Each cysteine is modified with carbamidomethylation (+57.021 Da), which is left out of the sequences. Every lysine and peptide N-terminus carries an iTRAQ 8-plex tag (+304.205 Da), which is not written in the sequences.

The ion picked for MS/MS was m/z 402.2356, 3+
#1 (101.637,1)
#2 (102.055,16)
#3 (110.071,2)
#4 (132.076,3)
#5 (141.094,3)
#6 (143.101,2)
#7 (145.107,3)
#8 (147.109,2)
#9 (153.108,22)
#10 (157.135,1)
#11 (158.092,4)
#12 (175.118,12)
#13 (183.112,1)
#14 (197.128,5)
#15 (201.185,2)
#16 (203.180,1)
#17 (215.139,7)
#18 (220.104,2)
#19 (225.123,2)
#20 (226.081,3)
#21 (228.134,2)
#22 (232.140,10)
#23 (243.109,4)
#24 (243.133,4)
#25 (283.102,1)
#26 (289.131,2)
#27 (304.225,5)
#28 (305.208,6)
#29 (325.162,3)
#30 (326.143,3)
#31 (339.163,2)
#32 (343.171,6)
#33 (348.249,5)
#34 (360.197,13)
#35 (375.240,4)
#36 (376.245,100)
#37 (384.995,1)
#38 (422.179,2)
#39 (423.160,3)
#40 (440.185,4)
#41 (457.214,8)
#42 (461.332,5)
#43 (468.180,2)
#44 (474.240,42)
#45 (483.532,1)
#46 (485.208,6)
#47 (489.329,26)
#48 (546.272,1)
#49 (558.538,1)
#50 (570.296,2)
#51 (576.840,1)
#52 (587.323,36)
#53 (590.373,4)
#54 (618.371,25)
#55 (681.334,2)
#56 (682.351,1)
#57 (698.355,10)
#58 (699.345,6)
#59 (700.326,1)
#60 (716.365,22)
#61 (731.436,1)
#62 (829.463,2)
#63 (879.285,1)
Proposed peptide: AIELNQGR - confident
Elemental formula: C44[13C]7H89N16[15N]O16; Monoisotopic mass: 1203.6878 Da; Share of listed intensity explained: 77%; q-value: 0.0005; Observed mass: 1203.685 Da; Order taken from the database: none
Assignments:
#1 (101.637,1) <n/a>
#2 (102.055,16) <immonium E>
#3 (110.071,2) <n/a>
#4 (132.076,3) <n/a>
#5 (141.094,3) <n/a>
#6 (143.101,2) <n/a>
#7 (145.107,3) <n/a>
#8 (147.109,2) <n/a>
#9 (153.108,22) <n/a>
#10 (157.135,1) <n/a>
#11 (158.092,4) <y1-NH3>
#12 (175.118,12) <y1>
#13 (183.112,1) <n/a>
#14 (197.128,5) <n/a>
#15 (201.185,2) <n/a>
#16 (203.180,1) <n/a>
#17 (215.139,7) <int(IE-CO)>
#18 (220.104,2) <n/a>
#19 (225.123,2) <int(IE-H2O)>
#20 (226.081,3) <n/a>
#21 (228.134,2) <int(LN)>
#22 (232.140,10) <y2>
#23 (243.109,4) <int(NQ)>
#24 (243.133,4) <int(IE)>
#25 (283.102,1) <n/a>
#26 (289.131,2) <n/a>
#27 (304.225,5) <n/a>
#28 (305.208,6) <n/a>
#29 (325.162,3) <n/a>
#30 (326.143,3) <n/a>
#31 (339.163,2) <n/a>
#32 (343.171,6) <y3-NH3>
#33 (348.249,5) <a1>
#34 (360.197,13) <y3>
#35 (375.240,4) <n/a>
#36 (376.245,100) <b1>
#37 (384.995,1) <n/a>
#38 (422.179,2) <n/a>
#39 (423.160,3) <n/a>
#40 (440.185,4) <n/a>
#41 (457.214,8) <y4-NH3>
#42 (461.332,5) <a2>
#43 (468.180,2) <n/a>
#44 (474.240,42) <y4>
#45 (483.532,1) <n/a>
#46 (485.208,6) <n/a>
#47 (489.329,26) <b2>
#48 (546.272,1) <n/a>
#49 (558.538,1) <n/a>
#50 (570.296,2) <y5-NH3>
#51 (576.840,1) <n/a>
#52 (587.323,36) <y5>
#53 (590.373,4) <a3>
#54 (618.371,25) <b3>
#55 (681.334,2) <n/a>
#56 (682.351,1) <n/a>
#57 (698.355,10) <y6-H2O>
#58 (699.345,6) <y6-NH3>
#59 (700.326,1) <n/a>
#60 (716.365,22) <y6>
#61 (731.436,1) <n/a>
#62 (829.463,2) <n/a>
#63 (879.285,1) <n/a>

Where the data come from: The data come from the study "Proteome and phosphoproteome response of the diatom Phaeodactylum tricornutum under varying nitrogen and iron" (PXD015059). The origin of the sample is Phaeodactylum tricornutum. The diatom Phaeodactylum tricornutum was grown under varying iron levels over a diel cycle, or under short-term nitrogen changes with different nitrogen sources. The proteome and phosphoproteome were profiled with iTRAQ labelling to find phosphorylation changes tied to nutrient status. The sample: material: cells. The peptides result from digestion with trypsin. Instrument | LTQ Orbitrap Velos.